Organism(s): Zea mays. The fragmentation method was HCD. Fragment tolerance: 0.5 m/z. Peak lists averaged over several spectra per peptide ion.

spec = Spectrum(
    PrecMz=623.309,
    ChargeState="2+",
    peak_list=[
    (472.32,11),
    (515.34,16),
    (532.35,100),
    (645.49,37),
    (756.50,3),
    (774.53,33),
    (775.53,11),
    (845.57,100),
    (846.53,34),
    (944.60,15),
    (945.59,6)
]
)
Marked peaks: b5 (472.32) | y4-17 (515.34) | y4 (532.35) | y5 (645.49) | y6-18 (756.50) | y6 (774.53) | y6 M+1 (775.53) | y7 (845.57) | y7 M+1 (846.53) | y8 (944.60) | y8 M+1 (945.59)
Ranked matches:
  DDAVAELPPYR (99%)
Modified residues: none
Elemental formula: C55H84N14O19
Calculated mass: 1244.6037 Da
Explained intensity: 100%
Cleavages seen: 5 of 10
Species: Zea mays
Stretches of unproven order: D1-A3, P8-R11